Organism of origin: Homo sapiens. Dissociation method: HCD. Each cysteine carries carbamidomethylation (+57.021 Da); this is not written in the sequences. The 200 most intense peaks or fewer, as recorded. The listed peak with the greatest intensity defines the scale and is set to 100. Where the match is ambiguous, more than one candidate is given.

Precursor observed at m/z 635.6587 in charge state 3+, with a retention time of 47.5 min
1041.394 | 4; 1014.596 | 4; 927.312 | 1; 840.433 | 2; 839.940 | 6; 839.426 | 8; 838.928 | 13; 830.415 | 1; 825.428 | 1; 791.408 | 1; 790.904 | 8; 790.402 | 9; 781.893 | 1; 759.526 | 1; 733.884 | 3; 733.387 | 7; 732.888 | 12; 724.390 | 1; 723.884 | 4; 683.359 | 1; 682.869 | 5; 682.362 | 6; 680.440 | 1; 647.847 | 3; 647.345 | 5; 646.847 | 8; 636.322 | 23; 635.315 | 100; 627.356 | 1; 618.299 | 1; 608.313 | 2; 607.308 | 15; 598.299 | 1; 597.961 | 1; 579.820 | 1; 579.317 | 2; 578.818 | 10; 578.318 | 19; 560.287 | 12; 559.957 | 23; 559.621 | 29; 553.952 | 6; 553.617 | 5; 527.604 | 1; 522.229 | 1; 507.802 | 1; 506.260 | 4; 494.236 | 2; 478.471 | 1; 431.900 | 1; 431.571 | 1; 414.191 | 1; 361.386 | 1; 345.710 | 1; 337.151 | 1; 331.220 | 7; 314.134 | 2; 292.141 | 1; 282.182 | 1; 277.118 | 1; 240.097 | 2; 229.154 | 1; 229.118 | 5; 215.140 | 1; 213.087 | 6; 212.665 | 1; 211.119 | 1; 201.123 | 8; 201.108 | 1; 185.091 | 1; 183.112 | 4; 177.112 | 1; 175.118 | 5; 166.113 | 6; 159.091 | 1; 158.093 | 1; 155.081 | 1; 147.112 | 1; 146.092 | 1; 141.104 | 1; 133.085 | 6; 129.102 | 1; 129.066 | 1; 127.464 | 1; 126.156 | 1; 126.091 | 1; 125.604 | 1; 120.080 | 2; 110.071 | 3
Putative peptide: LDPDTAHPALMLSPDRR (99%)
Modifications: none; Elemental formula: C81H133N25O26S; Theoretical neutral mass: 1903.9574 Da; Precursor mass error: -1.7 ppm; Share of listed intensity explained: 53%; Cleavages seen: 9 of 16; From protein: E3 ubiquitin-protein ligase TRIM41 (TRIM41, Q8WV44); Taxon: Homo sapiens
Fragment assignments: 175.12 y1+, 331.22 y2+, 166.11 y2++, 578.32 y10++, 646.85 y11++, 682.36 y12++, 732.89 y13++, 790.40 y14++, 838.93 y15++, 559.62 y15+++, 597.96 y16+++, 229.12 b2+, 158.09 y1-NH3+, 723.88 y13-H2O++, 781.89 y14-NH3++, 830.42 y15-NH3++, 201.12 a2+, 185.09 internal SP, 213.09 internal DP, 282.18 internal PAL, 314.13 internal PDT, 522.23 internal PDTAH, 110.07 imm(H), 559.96 y15+++ iso1, 560.29 y15+++ iso2, 578.82 y10++ iso1, 579.32 y10++ iso2, 579.82 y10++ iso3, 598.30 y16+++ iso1, 647.35 y11++ iso1, 647.85 y11++ iso2, 682.87 y12++ iso1, 724.39 y13-H2O++ iso1, 733.39 y13++ iso1, 733.88 y13++ iso2, 790.90 y14++ iso1, 791.41 y14++ iso2, 839.43 y15++ iso1